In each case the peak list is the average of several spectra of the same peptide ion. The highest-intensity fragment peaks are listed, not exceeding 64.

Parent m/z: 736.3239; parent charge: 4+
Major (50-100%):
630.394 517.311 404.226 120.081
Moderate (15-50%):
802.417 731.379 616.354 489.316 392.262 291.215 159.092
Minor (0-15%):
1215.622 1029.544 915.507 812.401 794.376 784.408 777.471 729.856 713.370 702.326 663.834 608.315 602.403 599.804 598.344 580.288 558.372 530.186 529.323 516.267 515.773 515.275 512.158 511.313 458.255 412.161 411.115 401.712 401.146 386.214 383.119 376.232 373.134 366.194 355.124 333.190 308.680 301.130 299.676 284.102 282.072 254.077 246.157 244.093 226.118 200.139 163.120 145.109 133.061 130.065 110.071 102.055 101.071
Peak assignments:
* 291.22 = y1 +K[iTRAQ4plex]
* 392.26 = y2 +T
* 529.32 = y3 +H
* 616.35 = y4 +S
* 308.68 = y4++
* 731.38 = y5 +D
* 366.19 = y5++
* 802.42 = y6 +A
* 401.71 = y6++
* 915.51 = y7 +I
* 458.26 = y7++
* 1029.54 = y8 +N
* 515.28 = y8++
* 1215.62 = y9 +W
* 608.32 = y9++
* 729.86 = y11++ +DQ
* 794.38 = y12++ +E
* 246.16 = b1 +[iTRAQ4plex]-T
* 333.19 = b2 +S
* 404.23 = b3 +A
* 517.31 = b4 +L
* 630.39 = b5 +L
* 511.31 = y3-H2O
* 598.34 = y4-H2O
* 299.68 = y4-H2O++
* 713.37 = y5-H2O
* 784.41 = y6-H2O
* 599.80 = y9-NH3++
* 663.83 = y10-NH3++
* 386.21 = b3-H2O
* 376.23 = a3
* 489.32 = a4
* 602.40 = a5
* 244.09 = int. DQ
* 301.13 = int. WN
* 355.12 = int. EDQ-H2O
* 373.13 = int. EDQ
* 101.07 = Q immonium
* 102.06 = E immonium
* 110.07 = H immonium
* 120.08 = F immonium
* 159.09 = W immonium
* 145.11 = tag ion
* 515.77 = y8++ isotope
* 516.27 = y8++ 2nd isotope
Top hit: [iTRAQ4plex]-TSALLFS[Phospho]S[Phospho]DEEDQWNIADSHTK[iTRAQ4plex], probability 99%
Formula: C115[13C]6H186N30[15N]2O49P2; Calculated monoisotopic mass: 2941.2664 Da; Intensity explained: 85%

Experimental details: Organism of origin: Mus musculus. Spectra were acquired by HCD fragmentation.